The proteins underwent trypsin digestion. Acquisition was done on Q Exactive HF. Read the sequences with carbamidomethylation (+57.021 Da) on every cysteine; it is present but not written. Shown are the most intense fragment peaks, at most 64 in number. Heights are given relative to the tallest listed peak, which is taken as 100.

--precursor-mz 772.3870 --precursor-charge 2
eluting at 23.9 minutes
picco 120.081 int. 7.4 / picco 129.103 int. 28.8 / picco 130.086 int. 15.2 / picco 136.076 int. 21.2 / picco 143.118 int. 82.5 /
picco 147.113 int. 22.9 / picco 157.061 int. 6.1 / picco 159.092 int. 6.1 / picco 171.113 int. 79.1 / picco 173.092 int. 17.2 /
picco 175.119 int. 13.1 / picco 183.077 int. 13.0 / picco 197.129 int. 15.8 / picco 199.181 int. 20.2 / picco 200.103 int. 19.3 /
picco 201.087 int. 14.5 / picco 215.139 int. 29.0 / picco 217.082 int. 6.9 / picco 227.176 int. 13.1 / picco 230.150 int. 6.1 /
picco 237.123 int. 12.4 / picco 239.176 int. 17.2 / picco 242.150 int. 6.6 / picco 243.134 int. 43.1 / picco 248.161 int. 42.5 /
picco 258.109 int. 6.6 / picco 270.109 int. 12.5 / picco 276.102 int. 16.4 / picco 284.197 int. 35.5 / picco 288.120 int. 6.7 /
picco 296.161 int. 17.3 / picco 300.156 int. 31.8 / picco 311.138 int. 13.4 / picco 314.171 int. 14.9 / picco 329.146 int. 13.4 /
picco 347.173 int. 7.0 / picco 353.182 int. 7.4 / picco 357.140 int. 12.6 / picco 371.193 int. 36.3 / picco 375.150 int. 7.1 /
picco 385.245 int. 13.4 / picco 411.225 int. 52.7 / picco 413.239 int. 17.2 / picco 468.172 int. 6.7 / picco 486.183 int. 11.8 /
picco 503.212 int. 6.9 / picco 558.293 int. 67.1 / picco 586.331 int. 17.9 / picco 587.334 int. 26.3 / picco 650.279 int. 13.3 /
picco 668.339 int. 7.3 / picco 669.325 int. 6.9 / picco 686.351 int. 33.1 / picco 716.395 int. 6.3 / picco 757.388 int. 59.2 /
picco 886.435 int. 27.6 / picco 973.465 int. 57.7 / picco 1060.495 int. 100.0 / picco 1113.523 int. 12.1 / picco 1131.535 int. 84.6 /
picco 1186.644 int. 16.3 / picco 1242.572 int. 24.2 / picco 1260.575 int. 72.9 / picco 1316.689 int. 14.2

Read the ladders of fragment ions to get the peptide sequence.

With m/z 772.3870 and charge 2+, the precursor has a neutral mass of 1542.759 Da.

Take water plus a proton (19.018) as the start and read the y series from the C-terminus:
y1 147.113: +128.095 = K
y2 248.161: +101.048 = T
y3 411.225: +163.064 = Y
y4 558.293: +147.068 = F
y5 686.351: +128.058 = Q
y6 757.388: +71.037 = A
y7 886.435: +129.047 = E
y8 973.465: +87.030 = S
y9 1060.495: +87.030 = S
y10 1131.535: +71.040 = A
y11 1260.575: +129.040 = E
Gap from the last y ion to MH+: 283.19 = a gap (residues unknown)

b fragments, read from the N-terminus, starting with one proton (1.007):
b2 171.113: +170.106 = a gap that fits A + V, or G + L/I (order open)
b3 284.197: +113.084 = L/I
b4 413.239: +129.042 = E

Partial sequence: (170.106 Da)LEASSEAQFYTK. L is written for L/I.

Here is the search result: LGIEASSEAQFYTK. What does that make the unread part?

170.106 = LG (calculated 170.106)
Its calculated mass is 1542.757 Da, and the precursor gives 1542.759.

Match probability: 0.99
Ions assigned: 120.081 [imm F] | 129.103 [y1-18] | 130.086 [y1-17] | 136.076 [imm Y] | 143.118 [a2] | 147.113 [y1] | 171.113 [b2] | 173.092 [EA-28 internal] | 183.077 [EA-18 internal] | 200.103 [AQ internal] | 201.087 [EA internal] | 215.139 [IE-28 internal] | 217.082 [SE internal] | 230.150 [y2-18] | 243.134 [IE internal] | 248.161 [y2] | 270.109 [EAS-18 internal] | 284.197 [b3] | 288.120 [EAS internal] | 296.161 [IEA-18 internal] | 300.156 [GIE internal] | 311.138 [FY internal] | 314.171 [IEA internal] | 329.146 [EAQ internal] | 347.173 [AQF internal] | 371.193 [GIEA internal] | 375.150 [EASS internal] | 385.245 [a4] | 411.225 [y3] | 413.239 [b4] | 558.293 [y4] | 668.339 [y5-18] | 669.325 [y5-17] | 686.351 [y5] | 757.388 [y6] | 886.435 [y7] | 973.465 [y8] | 1060.495 [y9] | 1113.523 [y10-18] | 1131.535 [y10] | 1242.572 [y11-18] | 1260.575 [y11]